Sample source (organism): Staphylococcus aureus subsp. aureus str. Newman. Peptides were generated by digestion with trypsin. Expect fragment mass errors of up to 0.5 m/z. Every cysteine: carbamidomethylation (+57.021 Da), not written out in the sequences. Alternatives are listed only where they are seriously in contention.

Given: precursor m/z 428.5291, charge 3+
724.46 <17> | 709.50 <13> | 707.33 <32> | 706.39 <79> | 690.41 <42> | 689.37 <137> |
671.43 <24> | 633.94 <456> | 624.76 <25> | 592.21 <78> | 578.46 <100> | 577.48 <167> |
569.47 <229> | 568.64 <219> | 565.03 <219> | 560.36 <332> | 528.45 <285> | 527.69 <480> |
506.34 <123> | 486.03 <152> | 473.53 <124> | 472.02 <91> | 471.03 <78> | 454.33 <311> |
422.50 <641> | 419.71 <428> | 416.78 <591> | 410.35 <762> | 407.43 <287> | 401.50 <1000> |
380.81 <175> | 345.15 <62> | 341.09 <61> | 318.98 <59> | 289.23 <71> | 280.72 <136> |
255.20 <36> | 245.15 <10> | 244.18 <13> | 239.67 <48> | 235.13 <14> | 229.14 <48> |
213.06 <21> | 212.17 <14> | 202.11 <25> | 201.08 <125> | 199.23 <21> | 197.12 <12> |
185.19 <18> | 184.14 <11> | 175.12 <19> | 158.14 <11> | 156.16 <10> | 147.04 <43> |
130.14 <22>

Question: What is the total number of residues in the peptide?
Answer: 10 residues.

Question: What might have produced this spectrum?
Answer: QTM(+15.99)FAEFEHK
Posterior probability: 99%

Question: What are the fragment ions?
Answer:
mz,ion
147.04,y1+
560.36,y4+
280.72,y4++
689.37,y5+
345.15,y5++
380.81,y6++
454.33,y7++
527.69,y8++
130.14,y1-NH3+
213.06,b2-NH3+
506.34,b4-H2O+
289.23,b5-H2O++
569.47,b9++ or y9-H2O++
422.50,precursor-H2O+++
690.41,y5+ isotope

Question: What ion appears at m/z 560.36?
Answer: Ion y4+ is the peak at m/z 560.36: the last 4 residues (FEHK), charge 1+.

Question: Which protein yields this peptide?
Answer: Oligopeptidase F (NWMN_0870, A0A0H3KBV6), residues 461 to 470.